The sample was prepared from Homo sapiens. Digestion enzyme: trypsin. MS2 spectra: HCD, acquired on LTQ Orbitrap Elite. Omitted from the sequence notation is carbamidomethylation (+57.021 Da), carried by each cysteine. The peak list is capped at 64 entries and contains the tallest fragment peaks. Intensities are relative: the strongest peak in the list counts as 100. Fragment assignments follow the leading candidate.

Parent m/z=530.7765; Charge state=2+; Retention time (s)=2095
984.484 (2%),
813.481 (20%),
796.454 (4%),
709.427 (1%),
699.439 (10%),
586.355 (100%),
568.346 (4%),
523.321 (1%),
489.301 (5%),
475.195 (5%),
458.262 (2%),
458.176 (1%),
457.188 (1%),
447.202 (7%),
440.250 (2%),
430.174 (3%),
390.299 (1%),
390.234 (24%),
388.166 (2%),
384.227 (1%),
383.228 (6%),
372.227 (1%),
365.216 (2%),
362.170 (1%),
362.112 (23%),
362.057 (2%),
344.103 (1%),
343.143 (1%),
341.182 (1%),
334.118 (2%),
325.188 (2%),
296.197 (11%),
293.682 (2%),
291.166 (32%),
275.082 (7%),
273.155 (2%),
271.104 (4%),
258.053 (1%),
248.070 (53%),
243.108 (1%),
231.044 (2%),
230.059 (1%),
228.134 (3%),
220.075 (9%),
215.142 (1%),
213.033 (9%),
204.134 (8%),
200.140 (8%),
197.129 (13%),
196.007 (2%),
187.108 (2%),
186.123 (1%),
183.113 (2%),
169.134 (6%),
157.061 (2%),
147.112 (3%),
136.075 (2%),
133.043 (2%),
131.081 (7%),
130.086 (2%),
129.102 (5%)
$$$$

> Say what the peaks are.
y1 +K = 147.112; y2 +G = 204.134; y3 +S = 291.166; y4 +V = 390.234; y5 +V = 489.301; y6 +P = 586.355; y6^2 = 293.682; y7 +I = 699.439; y8 +N = 813.481; b2 +SC = 248.070; b3 +N = 362.112; b4 +I = 475.195; y1-H2O = 129.102; y1-NH3 = 130.086; y2-H2O = 186.123; y2-NH3 = 187.108; y3-H2O = 273.155; y4-H2O = 372.227; y6-H2O = 568.346; y8-NH3 = 796.454; b2-H2O = 230.059; b3-H2O = 344.103; b4-H2O = 457.188; a2 = 220.075; a3 = 334.118; a4 = 447.202; internal PV-CO = 169.134; internal PV = 197.129; internal NI-CO = 200.140; internal NI = 228.134; internal CN = 275.082; internal PVV = 296.197; internal NIP = 325.188; internal PVVS = 383.228; internal CNI = 388.166; internal PVVSG = 440.250; imm. C(cam) = 133.043

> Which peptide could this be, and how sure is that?
SCNIPVVSGK, high